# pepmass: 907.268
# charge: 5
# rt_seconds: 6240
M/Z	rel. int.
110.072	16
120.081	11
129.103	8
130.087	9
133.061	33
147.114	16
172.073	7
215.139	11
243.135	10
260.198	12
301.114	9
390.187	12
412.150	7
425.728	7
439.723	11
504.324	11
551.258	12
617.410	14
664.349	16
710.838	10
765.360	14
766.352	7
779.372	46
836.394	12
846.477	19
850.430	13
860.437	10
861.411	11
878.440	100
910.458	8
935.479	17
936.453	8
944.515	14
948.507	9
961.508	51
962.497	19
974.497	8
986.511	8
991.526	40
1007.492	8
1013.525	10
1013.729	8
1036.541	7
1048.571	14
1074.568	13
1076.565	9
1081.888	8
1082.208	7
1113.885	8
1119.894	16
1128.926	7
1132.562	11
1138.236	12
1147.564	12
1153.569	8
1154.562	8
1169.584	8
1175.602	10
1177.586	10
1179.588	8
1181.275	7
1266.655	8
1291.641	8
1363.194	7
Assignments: y1 = 147.114; y2 = 260.198; y4 = 504.324; y5 = 617.410; y7 = 846.477; y8 = 961.508; y30^3+ = 1138.236; y31^3+ = 1181.275; b5 = 551.258; b6 = 664.349; b7 = 779.372; b7^2+ = 390.187; b8 = 878.440; b8^2+ = 439.723; b9 = 991.526; b11 = 1177.586; b12 = 1291.641; b13^2+ = 710.838; b29^3+ = 1081.888; b30^3+ = 1119.894; b31^3+ = 1153.569; y1-18 = 129.103; y1-17 = 130.087; b8-18 = 860.437; b8-17 = 861.411; b9-17 = 974.497; b14-17^2+ = 766.352; int GN = 172.073; int IT = 215.139; int LE = 243.135; int EGN = 301.114; imm(H) = 110.072; imm(F) = 120.081
Matches: {"LGEHNIDVLEGNEQFINAAKIITH[Carbamidomethyl]PNFNGNTLDNDIMLIK": "very low", "LGEHNIDVLEGNEQFINAAK[Carbamidomethyl]IITHPNFNGNTLDNDIMLIK": "very low"}

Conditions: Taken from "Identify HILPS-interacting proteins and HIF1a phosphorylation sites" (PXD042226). The specimen is from Homo sapiens. Experimental condition: material: RNA pull-down eluate; treatment: bait: biotinylated antisense HILPS RNA (control). Protease: trypsin. These are HCD spectra acquired on Q Exactive.